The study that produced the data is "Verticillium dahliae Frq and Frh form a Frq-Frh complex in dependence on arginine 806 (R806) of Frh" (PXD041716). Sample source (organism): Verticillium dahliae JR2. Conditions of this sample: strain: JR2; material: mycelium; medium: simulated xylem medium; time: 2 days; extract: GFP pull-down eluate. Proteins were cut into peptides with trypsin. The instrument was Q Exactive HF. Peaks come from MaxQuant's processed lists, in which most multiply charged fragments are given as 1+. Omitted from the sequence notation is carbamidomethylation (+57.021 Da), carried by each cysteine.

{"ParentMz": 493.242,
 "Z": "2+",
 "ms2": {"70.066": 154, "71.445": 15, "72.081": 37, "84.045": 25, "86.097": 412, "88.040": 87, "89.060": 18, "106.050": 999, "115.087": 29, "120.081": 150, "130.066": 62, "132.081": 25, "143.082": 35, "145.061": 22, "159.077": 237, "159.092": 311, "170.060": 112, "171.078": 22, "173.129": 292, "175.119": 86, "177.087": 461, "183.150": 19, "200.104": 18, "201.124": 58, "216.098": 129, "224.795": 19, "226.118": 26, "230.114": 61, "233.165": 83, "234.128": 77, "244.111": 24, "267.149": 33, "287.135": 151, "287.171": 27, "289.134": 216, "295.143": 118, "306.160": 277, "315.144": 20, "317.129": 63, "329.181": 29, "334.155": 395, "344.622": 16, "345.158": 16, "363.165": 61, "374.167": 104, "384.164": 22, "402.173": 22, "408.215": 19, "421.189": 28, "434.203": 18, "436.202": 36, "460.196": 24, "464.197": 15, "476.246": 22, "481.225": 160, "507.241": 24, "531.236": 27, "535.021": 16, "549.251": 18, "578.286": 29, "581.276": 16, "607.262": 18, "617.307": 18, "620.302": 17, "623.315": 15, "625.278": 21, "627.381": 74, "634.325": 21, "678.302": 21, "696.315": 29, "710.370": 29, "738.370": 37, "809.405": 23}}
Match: WFFISGAAS
Estimated confidence: very likely
Modified residues: none
Explained intensity: 73%
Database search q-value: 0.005
Measured neutral mass: 984.469 Da
Peak identities: {"Imm-L/I": 86.097, "y1-H2O": 88.040, "y1": 106.050, "int. AA-CO": 115.087, "Imm-F": 120.081, "int. AA": 143.082, "int. SG": 145.061, "y2-H2O": 159.077, "Imm-W": 159.092, "int. IS-CO": 173.129, "y2": 177.087, "int. GAA": 200.104, "int. IS": 201.124, "int. SGA": 216.098, "y3-H2O": 230.114, "int. FF-CO": 267.149, "y4-H2O": 287.135, "int. FF": 295.143, "a2": 306.160, "int. ISGA": 329.181, "b2": 334.155, "y5-H2O": 374.167, "b3": 481.225, "y7-H2O": 634.325, "a6": 710.370, "b6": 738.370, "b7": 809.405}